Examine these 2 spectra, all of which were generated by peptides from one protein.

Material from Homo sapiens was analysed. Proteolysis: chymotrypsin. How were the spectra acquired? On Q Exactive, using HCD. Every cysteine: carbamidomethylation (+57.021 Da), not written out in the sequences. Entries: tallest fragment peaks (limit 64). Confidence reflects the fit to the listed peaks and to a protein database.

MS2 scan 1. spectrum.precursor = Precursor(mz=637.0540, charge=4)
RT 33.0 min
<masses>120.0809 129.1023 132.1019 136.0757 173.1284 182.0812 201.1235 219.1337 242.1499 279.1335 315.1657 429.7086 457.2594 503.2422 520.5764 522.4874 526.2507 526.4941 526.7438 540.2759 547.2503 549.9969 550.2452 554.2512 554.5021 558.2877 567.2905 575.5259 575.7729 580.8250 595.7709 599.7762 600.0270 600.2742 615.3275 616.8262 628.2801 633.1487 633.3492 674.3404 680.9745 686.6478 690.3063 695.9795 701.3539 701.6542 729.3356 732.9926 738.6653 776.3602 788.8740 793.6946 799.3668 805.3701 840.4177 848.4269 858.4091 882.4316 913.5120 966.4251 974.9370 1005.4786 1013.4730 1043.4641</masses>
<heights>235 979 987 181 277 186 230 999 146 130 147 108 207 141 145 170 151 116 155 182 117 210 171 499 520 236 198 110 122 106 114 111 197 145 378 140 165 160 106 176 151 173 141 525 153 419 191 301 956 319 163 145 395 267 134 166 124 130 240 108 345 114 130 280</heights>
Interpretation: KADKDYHFKVDNDENEHQLSL - 0.99
Peaks accounted for:
* 132.1019 = y1
* 219.1337 = y2
* 840.4177 = y7
* 701.6542 = y17+++
* 315.1657 = b3
* 558.2877 = b5
* 858.4091 = b7
* 429.7086 = b7++
* 1005.4786 = b8
* 503.2422 = b8++
* 567.2905 = b9++
* 616.8262 = b10++
* 674.3404 = b11++
* 788.8740 = b13++
* 526.2507 = b13+++
* 974.9370 = b16++
* 1043.4641 = b17++
* 695.9795 = b17+++
* 738.6653 = b18+++
* 776.3602 = b19+++
* 805.3701 = b20+++
* 201.1235 = y2-H2O
* 540.2759 = b5-H2O
* 966.4251 = b16-NH3++
* 242.1499 = int. QL
* 120.0809 = imm F
* 136.0757 = imm Y

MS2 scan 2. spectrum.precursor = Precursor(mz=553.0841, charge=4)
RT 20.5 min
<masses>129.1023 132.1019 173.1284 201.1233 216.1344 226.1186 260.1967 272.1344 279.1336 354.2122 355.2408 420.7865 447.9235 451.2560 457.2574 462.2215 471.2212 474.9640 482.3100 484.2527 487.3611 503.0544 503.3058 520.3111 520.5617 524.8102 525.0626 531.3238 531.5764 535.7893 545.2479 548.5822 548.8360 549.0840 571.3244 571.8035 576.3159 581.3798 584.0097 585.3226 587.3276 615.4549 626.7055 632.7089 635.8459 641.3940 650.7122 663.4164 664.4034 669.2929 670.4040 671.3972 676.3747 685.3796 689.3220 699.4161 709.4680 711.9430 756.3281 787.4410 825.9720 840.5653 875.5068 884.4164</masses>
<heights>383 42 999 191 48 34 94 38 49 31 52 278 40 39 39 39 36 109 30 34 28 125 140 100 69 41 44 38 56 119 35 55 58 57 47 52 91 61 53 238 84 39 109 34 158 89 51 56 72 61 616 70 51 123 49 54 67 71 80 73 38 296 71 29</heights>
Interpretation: SISGKRSAPGGGSKVPQKKVKL - 0.99
Peaks accounted for:
* 132.1019 = y1
* 260.1967 = y2
* 487.3611 = y4
* 615.4549 = y5
* 840.5653 = y7
* 420.7865 = y7++
* 663.4164 = y13++
* 711.9430 = y14++
* 474.9640 = y14+++
* 641.3940 = y19+++
* 670.4040 = y20+++
* 503.0544 = y20++++
* 531.3238 = y21++++
* 201.1233 = b2
* 787.4410 = b8
* 571.8035 = b13++
* 635.8459 = b14++
* 685.3796 = b15++
* 457.2574 = b15+++
* 650.7122 = b20+++
* 676.3747 = b15-H2O++
* 173.1284 = a2
* 548.5822 = prec-H2O++++
* 216.1344 = int. SK
* 226.1186 = int. PQ
* 354.2122 = int. PQK
* 482.3100 = int. PQKK
* 484.2527 = int. PGGGSK
* 581.3798 = int. PQKKV
* 709.4680 = int. PQKKVK
* 503.3058 = y20++++ M+1
* 531.5764 = y21++++ M+1
* 548.8360 = prec-H2O++++ M+1
* 549.0840 = prec-H2O++++ M+2

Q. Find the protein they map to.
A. Nucleophosmin (NPM1, P06748).

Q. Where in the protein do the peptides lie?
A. KADKDYHFKVDNDENEHQLSL (24-44), SISGKRSAPGGGSKVPQKKVKL (137-158).

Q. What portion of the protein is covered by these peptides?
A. A total of 43 of 294 residues (15%).